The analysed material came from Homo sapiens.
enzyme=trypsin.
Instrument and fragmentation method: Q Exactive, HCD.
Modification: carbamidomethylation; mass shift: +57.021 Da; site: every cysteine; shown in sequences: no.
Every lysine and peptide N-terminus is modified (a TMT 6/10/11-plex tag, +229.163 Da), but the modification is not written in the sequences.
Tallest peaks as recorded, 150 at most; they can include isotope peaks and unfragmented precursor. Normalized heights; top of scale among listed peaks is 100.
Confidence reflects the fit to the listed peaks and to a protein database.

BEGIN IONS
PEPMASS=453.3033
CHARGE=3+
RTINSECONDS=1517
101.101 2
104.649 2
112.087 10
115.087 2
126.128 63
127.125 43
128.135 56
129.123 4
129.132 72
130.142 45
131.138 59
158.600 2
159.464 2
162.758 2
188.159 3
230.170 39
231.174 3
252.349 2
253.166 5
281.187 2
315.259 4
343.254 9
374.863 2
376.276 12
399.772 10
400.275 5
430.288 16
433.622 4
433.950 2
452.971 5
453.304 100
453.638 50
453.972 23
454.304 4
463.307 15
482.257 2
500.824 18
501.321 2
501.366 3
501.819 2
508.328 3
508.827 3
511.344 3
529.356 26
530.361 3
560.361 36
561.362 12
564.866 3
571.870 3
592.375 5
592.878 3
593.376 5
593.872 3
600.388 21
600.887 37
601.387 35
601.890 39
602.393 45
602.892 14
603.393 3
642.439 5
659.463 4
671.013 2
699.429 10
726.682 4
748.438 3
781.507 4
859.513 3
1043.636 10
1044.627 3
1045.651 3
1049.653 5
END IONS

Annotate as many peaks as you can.
y1 +K (376.276), y2 +S (463.307), y3 +P (560.361), y7++ (508.328), b1 +I (343.254), b2 +S (430.288), b3 +V (529.356), b4 +I (642.439), b5++ +R (399.772), y4-NH3 (699.429), b3-H2O (511.344), b5-NH3 (781.507), a1 (315.259), a3 (501.366), parent+++ (453.304), imm R-NH3 (112.087), whole tag (230.170), reporter (126.128), reporter (127.125), reporter (128.135), reporter (129.132), reporter (130.142), reporter (131.138), whole tag isotope (231.174), b5++ isotope (400.275), parent+++ isotope (453.638), parent+++ 2nd isotope (453.972), parent+++ 3rd isotope (454.304), y7++ isotope (508.827), b3 isotope (530.361), y3 isotope (561.362)

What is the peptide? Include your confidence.
1. ISVIRPSK: 99%

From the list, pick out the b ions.
b1, b2, b3, b4 and b5.

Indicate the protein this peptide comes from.
Complement factor B (CFB, P00751), residues 499 to 506.

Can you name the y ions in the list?
y1, y2, y3 and y7.